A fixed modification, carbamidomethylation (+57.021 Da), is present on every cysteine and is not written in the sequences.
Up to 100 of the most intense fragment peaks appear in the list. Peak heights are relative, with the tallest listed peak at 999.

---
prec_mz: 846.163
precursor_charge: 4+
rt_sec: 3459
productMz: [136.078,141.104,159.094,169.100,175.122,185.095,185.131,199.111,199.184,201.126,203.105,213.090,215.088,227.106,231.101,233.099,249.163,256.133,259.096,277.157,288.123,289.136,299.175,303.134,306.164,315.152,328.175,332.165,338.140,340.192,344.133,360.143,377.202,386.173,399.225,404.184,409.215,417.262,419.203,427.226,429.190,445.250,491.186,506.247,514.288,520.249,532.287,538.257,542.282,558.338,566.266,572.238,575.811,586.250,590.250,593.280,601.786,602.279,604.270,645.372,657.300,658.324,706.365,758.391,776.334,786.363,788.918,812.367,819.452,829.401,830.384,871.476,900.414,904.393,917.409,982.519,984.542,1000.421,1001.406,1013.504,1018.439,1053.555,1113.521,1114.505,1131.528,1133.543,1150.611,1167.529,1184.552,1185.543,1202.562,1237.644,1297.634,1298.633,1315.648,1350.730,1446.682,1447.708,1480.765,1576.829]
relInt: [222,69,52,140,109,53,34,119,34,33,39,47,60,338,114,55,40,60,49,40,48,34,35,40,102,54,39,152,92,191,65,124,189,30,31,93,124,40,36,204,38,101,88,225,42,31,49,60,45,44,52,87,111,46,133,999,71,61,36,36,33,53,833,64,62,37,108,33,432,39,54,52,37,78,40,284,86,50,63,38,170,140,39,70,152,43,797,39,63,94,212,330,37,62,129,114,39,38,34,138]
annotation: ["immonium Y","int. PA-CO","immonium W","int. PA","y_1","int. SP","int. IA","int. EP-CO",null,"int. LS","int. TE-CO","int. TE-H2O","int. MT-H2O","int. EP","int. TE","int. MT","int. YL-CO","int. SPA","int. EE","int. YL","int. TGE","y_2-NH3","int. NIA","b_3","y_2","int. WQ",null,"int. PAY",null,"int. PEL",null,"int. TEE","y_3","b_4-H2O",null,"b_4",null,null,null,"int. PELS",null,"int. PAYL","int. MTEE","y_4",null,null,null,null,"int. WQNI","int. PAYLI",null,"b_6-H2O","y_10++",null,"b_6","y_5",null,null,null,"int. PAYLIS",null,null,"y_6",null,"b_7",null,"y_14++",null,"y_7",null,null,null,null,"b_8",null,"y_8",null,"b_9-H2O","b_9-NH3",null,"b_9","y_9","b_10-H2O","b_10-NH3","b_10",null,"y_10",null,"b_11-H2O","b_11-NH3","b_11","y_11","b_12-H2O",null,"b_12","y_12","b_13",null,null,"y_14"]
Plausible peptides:
1) SSQTGEWQNIAIMTEEPELSPAYLISEAMR, 99%
Organism: Homo sapiens
Neutral mass: 3380.623 Da

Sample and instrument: The sample was taken from Homo sapiens. Protein cleavage by trypsin. Which fragmentation method? HCD.